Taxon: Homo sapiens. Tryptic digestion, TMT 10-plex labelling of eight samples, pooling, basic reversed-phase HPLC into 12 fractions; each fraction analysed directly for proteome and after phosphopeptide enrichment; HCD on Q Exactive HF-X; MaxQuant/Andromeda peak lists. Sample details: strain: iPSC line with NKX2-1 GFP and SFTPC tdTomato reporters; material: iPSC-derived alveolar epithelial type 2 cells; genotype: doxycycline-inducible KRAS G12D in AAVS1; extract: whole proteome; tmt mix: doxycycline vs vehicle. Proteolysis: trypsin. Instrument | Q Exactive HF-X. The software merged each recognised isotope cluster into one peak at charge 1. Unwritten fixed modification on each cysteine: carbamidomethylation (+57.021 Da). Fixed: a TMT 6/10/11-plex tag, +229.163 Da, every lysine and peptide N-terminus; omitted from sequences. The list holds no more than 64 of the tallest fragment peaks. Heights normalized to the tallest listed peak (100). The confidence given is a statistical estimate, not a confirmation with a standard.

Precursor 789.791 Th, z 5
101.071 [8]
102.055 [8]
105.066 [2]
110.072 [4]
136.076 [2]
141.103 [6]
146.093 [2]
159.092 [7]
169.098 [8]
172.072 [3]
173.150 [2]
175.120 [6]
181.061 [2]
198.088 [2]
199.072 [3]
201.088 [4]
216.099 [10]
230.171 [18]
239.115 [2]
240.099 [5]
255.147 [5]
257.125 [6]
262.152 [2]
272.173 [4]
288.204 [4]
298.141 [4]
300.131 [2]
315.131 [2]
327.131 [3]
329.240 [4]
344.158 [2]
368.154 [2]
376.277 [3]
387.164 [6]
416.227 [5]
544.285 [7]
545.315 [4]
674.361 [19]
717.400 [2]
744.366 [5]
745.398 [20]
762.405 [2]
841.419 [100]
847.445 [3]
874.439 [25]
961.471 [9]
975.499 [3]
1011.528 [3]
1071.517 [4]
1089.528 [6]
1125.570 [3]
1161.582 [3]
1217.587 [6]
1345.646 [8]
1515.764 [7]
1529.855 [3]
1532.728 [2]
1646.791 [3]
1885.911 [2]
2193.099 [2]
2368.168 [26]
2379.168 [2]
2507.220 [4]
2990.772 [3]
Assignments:
175.120  y(1)
272.173  y(2)
416.227  y(4)
544.285  y(5)
744.366  y(7)
841.419  y(8)
1011.528  y(10)
1125.570  y(11)
329.240  b(1)
545.315  b(3)
674.361  b(4)
745.398  b(5)
874.439  b(6)
961.471  b(7)
1089.528  b(8)
1217.587  b(9)
1345.646  b(10)
1885.911  b(31)++
255.147  y(2)-NH3
1071.517  b(8)-H2O
717.400  a(5)
141.103  internal-PA-CO
169.098  internal-PA
172.072  internal-NG
198.088  internal-SQ-H2O
201.088  internal-EA
216.099  internal-SQ
257.125  internal-QQ
298.141  internal-PAE
300.131  internal-QNG
315.131  internal-GEQ
344.158  internal-SQQ
387.164  internal-SQNG
101.071  imm. Q
102.055  imm. E
159.092  imm. W
230.171  intact tag
Candidates, best first:
1. VSEEAESQQQWDTSKGEQVSQNGLPAEQGSPR, probability 99%
PTMs: only the fixed ones
Formula: C159[13C]8H264N46[15N]2O62
Monoisotopic mass: 3943.9190 Da
Cleavages seen: 17 of 31
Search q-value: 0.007
Source protein: Spectrin beta chain, non-erythrocytic 1 (SPTBN1, Q01082)
Residues: 2109-2140
Species: Homo sapiens
Neutral mass: 3943.919 Da
Stretches of unproven order: S2-E3, W11-Q21, G23-L24, A26-E27, G29-S30